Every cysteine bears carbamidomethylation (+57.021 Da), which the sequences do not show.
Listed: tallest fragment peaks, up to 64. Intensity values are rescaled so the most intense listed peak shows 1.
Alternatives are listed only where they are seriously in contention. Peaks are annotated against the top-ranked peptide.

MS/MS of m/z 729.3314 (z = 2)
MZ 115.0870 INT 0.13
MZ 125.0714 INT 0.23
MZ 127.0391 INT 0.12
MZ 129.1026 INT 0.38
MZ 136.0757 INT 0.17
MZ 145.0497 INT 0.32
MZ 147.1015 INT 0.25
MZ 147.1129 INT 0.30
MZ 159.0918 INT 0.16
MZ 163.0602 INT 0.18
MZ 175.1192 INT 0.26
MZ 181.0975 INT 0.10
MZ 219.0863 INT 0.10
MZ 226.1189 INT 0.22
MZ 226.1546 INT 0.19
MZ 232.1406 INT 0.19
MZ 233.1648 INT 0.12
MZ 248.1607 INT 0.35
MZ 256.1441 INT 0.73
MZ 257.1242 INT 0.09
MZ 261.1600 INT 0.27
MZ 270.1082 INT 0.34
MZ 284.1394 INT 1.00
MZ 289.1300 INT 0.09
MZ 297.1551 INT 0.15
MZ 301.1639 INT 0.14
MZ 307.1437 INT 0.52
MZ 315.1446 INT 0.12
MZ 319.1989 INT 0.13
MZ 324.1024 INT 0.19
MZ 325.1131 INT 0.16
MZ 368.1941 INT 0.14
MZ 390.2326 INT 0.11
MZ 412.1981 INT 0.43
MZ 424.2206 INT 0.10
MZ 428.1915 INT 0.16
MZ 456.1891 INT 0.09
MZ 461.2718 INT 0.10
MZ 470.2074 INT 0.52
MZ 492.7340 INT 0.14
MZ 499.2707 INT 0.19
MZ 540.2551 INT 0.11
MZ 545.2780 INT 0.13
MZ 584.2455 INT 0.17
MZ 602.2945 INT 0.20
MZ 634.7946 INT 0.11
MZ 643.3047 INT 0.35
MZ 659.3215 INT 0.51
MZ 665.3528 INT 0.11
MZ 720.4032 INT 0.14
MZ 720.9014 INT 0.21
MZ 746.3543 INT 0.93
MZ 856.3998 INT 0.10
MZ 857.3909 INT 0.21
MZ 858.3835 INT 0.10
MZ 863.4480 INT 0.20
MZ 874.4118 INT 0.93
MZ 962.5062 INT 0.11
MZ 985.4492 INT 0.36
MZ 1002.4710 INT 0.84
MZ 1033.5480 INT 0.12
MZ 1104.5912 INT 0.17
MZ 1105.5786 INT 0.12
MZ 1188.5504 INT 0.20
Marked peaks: y9 (874.41), y8 (746.35), y10 (1002.47), y7 (659.32), internal PWQ (412.20), y10-NH3 (985.45), y12^2 (643.30), b3 (270.11), y1 (175.12), y9-NH3 (857.39), y6 (602.29), y11 (1188.55), y2 (232.14), b5 (584.25), immonium W (159.09), a4 (428.19), y10-H2O^2 (492.73), y5 (545.28), y12-NH3^2 (634.79), internal PWQQ (540.26), y9-H2O (856.40), b4 (456.19)
Putative IDs:
* GDPWQQSGGGQQGR - 99%
Mods: none
Mass error: +2.7 ppm
Explained intensity: 43%
Backbone bonds with an ion: 10 of 13
Precursor neutral mass: 1456.648 Da
Order not fixed by the main ion series: G1-D2, G10-Q12

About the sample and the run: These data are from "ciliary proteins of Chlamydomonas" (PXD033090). Organism of origin: Chlamydomonas reinhardtii. The sample: strain: 21gr (CC-1690, mt+); genotype: wild type; material: cilia. The peptides come from proteins digested with trypsin. MS2 spectra: HCD, acquired on Q Exactive HF.